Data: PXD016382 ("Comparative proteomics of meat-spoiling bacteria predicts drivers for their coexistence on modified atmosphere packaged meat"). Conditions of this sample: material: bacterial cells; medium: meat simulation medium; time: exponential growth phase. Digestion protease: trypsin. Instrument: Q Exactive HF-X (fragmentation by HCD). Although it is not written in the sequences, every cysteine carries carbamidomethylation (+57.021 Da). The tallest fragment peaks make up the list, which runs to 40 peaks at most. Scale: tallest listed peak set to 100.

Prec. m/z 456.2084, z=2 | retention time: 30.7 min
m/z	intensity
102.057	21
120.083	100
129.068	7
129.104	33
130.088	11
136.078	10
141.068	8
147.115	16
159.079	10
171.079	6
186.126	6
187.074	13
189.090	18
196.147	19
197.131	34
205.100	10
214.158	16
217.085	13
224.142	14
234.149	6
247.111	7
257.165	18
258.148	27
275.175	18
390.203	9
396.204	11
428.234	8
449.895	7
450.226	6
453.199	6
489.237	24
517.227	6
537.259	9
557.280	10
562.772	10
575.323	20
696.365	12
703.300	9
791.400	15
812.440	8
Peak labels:
| m/z | ion |
|---|---|
| 453.199 | y(3) |
| 217.085 | b(2) |
| 102.057 | a(1) |
| 189.090 | a(2) |
Candidate: ESLEM(+15.99)MR
Reliability: 0.50
Close rivals: ESLEMM(+15.99)R (0.40)
Precursor neutral mass: 910.402 Da